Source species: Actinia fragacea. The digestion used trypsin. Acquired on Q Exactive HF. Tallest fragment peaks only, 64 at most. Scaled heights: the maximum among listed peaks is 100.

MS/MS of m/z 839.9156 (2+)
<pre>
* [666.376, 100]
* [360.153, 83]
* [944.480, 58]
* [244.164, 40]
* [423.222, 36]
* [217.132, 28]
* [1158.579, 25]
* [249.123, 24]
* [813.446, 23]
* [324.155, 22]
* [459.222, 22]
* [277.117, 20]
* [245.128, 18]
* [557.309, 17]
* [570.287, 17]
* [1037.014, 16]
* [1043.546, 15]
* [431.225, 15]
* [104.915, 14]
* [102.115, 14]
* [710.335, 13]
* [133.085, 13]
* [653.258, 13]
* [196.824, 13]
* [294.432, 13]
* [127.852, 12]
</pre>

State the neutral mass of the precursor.
By the relation M = (m/z − 1.00728) × 2, M is 1677.817 Da.

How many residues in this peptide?
14 residues in total.

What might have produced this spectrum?
EFPFDVMFPPEVPK
Posterior probability: 0.99

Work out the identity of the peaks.
666.376: y6, 360.153: PFD internal, 944.480: y8, 244.164: y2, 423.222: PPEV internal, 217.132: FP-CO internal, 1158.579: y10, 249.123: a2, 813.446: y7, 324.155: PPE internal, 459.222: PFDV internal, 277.117: b2, 245.128: FP internal, 1043.546: y9

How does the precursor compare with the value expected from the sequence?
Against the calculated m/z of 839.9129, the error is +3.2 ppm.

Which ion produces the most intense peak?
The ion y6 gives the peak at m/z 666.376; it corresponds to the last 6 residues (PPEVPK), charge 1+.

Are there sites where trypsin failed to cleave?
No site was missed.

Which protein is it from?
2,3-bisphosphoglycerate-independent phosphoglycerate mutase (LOC116302246, A0A6P8IKM3, Actinia tenebrosa), residues 303 to 316.